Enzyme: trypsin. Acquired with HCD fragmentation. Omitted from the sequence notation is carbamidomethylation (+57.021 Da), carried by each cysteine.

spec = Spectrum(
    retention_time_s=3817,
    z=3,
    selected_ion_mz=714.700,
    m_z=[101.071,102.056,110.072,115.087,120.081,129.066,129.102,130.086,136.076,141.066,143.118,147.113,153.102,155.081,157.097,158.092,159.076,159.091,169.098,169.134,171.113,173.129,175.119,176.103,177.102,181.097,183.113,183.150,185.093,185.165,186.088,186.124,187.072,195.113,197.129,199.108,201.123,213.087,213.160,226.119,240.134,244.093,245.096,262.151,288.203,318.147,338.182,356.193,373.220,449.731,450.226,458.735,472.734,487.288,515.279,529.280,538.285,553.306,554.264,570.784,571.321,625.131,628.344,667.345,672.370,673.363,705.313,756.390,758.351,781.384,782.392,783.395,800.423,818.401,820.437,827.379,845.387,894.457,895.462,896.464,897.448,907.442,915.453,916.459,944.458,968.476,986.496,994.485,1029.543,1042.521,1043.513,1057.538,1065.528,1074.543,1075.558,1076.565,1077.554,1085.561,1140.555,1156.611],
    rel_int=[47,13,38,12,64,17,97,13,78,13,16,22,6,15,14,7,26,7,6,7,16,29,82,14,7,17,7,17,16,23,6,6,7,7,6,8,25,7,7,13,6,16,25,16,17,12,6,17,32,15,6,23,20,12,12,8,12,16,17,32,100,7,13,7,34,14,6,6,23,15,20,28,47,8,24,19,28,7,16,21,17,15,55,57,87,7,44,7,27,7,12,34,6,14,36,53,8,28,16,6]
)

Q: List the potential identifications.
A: FGPARNDSVIVADQTPTPTR, near certain

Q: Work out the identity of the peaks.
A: y_1 +R = 175.119 | y_3 +PT = 373.220 | y_5 +PT = 571.321 | y_6 +T = 672.370 | y_7 +Q = 800.423 | y_8 +D = 915.453 | y_9 +A = 986.496 | y_10 +V = 1085.561 | b_5 = 529.280 | b_7 +ND = 758.351 | b_8 +S = 845.387 | b_9 +V = 944.458 | b_9^2 = 472.734 | b_10 +I = 1057.538 | b_11 +V = 1156.611 | y_1-NH3 = 158.092 | y_3-NH3 = 356.193 | y_5-H2O = 553.306 | y_7-NH3 = 783.395 | y_8-H2O = 897.448 | y_9-H2O = 968.476 | b_8-H2O = 827.379 | a_2 = 177.102 | a_9 = 916.459 | a_10 = 1029.543 | int. GPA = 226.119 | imm Q = 101.071 | imm F = 120.081

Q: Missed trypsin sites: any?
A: 1, namely after R5.

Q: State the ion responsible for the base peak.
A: The peak at m/z 571.321 is the ion y_5, which here means the last 5 residues (PTPTR), charge 1+.

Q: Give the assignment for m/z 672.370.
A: The peak at m/z 672.370 is the ion y_6, which here means the last 6 residues (TPTPTR), charge 1+.